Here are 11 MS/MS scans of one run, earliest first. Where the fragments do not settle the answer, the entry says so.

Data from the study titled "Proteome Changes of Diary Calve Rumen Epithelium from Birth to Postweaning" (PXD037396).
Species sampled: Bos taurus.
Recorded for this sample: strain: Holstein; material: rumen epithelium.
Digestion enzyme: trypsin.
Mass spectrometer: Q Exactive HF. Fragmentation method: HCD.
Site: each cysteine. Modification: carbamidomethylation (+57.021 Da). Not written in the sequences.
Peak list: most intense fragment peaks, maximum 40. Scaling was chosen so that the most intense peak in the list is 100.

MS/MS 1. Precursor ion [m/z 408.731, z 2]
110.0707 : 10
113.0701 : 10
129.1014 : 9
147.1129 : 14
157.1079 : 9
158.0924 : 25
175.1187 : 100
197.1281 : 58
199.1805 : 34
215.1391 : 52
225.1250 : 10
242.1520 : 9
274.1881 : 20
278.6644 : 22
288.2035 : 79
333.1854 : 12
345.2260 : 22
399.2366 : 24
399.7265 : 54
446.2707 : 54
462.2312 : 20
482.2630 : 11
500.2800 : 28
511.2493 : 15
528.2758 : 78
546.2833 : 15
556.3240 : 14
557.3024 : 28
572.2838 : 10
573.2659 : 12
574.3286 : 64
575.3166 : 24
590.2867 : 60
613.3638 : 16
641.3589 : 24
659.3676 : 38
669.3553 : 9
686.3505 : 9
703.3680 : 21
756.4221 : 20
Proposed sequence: LQETGLR, good, 95%
Fragment matches: 157.11 y1-H2O, 158.09 y1-NH3, 175.12 y1, 225.13 b2-NH3, 242.15 b2, 288.20 y2, 345.23 y3, 399.73 precursor-H2O++, 446.27 y4, 511.25 b5-H2O, 557.30 y5-H2O, 575.32 y5, 686.35 y6-NH3, 703.37 y6

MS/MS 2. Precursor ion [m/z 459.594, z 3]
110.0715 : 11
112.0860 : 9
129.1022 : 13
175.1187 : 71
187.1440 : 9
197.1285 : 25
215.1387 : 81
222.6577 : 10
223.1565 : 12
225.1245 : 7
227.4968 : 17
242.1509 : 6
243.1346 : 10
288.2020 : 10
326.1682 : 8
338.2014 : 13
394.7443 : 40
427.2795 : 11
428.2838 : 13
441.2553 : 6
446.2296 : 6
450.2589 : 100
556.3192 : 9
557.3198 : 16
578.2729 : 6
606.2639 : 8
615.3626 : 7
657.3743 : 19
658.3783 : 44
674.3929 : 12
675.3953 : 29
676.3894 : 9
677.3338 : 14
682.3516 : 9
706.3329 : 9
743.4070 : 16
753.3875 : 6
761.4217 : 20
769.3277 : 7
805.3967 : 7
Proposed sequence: unknown

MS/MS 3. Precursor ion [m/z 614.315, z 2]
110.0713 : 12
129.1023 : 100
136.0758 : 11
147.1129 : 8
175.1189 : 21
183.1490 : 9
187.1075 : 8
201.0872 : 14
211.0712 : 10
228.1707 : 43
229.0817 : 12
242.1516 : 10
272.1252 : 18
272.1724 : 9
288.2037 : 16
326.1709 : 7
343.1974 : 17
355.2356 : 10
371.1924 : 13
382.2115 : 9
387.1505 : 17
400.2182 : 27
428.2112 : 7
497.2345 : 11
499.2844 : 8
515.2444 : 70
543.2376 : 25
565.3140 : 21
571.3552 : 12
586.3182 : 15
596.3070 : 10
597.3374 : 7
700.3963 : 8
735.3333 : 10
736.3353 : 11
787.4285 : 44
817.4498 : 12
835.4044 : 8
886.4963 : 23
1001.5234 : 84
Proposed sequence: VANPSLTPASDR, speculative, 30%; else KDAGLSVGGMHR, speculative, 15%
The evidence is split between these peptides.
Fragment matches for the first candidate: 175.12 y1, 371.19 y7-H2O++, 382.21 b4
Probable co-eluting peptide: VKDVSEVVTPR/2 at m/z 614.85, with 228.17 b2, 272.17 y2, 343.20 b3, 571.36 y5, 700.40 y6, 787.43 y7, 886.50 y8, 1001.52 y9

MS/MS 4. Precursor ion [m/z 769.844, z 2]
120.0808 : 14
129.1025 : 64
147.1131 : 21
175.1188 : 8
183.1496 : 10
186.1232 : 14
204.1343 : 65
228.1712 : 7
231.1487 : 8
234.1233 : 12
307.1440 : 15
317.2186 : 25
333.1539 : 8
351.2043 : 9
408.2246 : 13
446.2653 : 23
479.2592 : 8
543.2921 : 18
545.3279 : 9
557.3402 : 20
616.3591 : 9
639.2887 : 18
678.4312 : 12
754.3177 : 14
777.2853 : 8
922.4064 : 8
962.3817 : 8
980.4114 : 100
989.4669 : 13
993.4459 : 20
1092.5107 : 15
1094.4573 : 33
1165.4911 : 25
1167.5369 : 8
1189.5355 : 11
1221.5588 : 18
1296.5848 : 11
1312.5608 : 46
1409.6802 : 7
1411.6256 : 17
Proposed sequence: NFCQGDSGGPLVCK, good, 90%
Fragment matches: 120.08 Imm-F, 129.10 y1-H2O, 147.11 y1, 234.12 a2, 307.14 y2, 616.36 y5, 639.29 y12++, 989.47 y10
Probable co-eluting peptide: KIENCNYAVELGK/2 at m/z 769.39, with 204.13 y2, 317.22 y3, 446.27 y4, 545.33 y5, 922.41 b7, 993.45 b8, 1092.51 b9, 1221.56 b10, 1296.58 y11, 1409.68 y12

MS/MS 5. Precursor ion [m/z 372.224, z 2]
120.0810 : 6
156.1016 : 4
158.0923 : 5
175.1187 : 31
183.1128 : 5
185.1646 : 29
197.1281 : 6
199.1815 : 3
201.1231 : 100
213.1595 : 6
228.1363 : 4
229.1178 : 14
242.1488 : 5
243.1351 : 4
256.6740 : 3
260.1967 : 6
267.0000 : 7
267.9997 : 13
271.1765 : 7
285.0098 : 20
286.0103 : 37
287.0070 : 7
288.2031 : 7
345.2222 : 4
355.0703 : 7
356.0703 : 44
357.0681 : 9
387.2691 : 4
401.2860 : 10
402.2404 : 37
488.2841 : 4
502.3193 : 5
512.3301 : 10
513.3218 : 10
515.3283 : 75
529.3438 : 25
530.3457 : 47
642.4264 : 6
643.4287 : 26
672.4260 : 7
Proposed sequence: DIIGGIR, tentative, 40%; else DILGGIR, tentative, 40%
Mass alone cannot separate the I and L versions.
Fragment matches for the first candidate: 158.09 y1-NH3, 175.12 y1, 201.12 a2, 229.12 b2, 271.18 y2-NH3, 288.20 y2, 345.22 y3, 402.24 y4, 515.33 y5

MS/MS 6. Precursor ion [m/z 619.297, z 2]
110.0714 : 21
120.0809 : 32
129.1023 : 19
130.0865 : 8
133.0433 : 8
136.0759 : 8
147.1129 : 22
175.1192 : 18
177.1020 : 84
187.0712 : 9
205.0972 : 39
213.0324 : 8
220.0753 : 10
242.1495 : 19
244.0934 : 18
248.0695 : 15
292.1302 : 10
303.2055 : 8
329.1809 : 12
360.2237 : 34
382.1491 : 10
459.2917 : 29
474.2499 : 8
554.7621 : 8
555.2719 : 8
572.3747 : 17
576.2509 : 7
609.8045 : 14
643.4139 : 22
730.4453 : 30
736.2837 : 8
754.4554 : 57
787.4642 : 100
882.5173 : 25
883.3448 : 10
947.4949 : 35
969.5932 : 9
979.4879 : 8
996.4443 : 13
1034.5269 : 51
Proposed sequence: LQLFCEQDGK, good, 85%
Fragment matches: 120.08 Imm-F, 129.10 y1-H2O, 130.09 y1-NH3, 133.04 Imm-C(cam), 147.11 y1, 242.15 b2, 576.25 y5, 736.28 y6, 883.34 y7, 996.44 y8
Probable co-eluting peptide: GFSCGSAIVGGVK/2 at m/z 619.81, with 205.10 b2, 360.22 y4, 459.29 y5, 572.37 y6, 643.41 y7, 730.45 y8, 787.46 y9, 947.49 y10, 1034.53 y11

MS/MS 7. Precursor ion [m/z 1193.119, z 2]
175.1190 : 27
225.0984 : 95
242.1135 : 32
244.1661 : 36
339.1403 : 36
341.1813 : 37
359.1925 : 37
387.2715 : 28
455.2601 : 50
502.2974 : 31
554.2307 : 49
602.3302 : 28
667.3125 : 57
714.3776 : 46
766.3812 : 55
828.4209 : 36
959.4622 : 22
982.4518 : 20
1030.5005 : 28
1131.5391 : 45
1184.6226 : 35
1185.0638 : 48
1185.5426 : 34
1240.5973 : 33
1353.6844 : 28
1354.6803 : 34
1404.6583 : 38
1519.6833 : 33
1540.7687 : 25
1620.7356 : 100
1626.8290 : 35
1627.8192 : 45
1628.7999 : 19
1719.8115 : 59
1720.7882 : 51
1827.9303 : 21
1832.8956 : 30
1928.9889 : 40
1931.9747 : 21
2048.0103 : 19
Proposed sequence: GTTVVTSLSSVLHDEKEFPNPK, good, 90%
Fragment matches: 242.11 b3-H2O, 244.17 y2, 341.18 b4-H2O, 359.19 b4, 455.26 y4, 602.33 y5, 1240.60 y10, 1353.68 y11, 1354.68 y11 M+1

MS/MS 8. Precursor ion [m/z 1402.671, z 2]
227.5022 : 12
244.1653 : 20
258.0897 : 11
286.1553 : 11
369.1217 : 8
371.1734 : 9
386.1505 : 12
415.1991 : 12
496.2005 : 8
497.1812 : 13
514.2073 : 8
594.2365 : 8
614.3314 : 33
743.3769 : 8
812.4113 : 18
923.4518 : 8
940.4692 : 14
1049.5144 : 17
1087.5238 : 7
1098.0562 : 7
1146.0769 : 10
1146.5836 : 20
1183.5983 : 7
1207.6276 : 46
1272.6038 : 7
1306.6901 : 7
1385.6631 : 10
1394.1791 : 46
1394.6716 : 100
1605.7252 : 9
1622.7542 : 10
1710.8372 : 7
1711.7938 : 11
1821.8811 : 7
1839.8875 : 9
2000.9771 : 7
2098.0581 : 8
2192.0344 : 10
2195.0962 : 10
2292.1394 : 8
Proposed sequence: VWEYSSTIQSSDDVPAVQGSSSFSLK, good, 90%
Fragment matches: 286.16 b2, 415.20 b3, 812.41 y8, 923.45 y9-NH3, 940.47 y9, 1207.63 y12, 1306.69 y13, 1394.18 precursor-NH3++, 1394.67 precursor-NH3++ M+1, 1710.84 y17, 1821.88 y18-NH3

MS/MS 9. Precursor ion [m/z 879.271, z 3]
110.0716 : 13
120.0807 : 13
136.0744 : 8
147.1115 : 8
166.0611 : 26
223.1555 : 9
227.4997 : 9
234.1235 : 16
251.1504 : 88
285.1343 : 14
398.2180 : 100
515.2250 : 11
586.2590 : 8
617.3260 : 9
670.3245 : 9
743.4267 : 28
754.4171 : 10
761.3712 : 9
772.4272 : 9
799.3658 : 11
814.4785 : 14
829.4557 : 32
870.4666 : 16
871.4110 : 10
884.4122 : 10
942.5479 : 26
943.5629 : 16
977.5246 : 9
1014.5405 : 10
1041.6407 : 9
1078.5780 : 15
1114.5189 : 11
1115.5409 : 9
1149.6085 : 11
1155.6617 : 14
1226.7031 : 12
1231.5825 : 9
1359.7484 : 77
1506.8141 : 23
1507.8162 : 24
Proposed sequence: no peptide assigned

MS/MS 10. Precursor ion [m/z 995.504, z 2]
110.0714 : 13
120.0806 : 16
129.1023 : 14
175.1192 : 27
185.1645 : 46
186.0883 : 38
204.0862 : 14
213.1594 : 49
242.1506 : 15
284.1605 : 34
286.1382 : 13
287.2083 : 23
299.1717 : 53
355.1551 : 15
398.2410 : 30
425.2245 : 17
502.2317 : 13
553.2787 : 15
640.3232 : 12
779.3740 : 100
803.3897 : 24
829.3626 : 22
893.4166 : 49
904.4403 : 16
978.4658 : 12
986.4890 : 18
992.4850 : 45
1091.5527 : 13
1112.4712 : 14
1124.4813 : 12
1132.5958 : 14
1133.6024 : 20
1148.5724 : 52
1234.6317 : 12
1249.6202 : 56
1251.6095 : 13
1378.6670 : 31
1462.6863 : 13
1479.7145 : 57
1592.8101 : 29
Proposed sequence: unknown

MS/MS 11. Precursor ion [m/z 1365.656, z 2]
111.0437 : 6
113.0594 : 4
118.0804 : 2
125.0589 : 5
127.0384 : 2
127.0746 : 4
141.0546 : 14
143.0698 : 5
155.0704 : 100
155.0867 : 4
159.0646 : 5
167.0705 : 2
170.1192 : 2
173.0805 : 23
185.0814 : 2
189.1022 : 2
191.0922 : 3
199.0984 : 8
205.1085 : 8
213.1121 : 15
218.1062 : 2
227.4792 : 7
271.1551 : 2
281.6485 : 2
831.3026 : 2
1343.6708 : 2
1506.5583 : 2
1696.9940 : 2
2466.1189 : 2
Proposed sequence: unassigned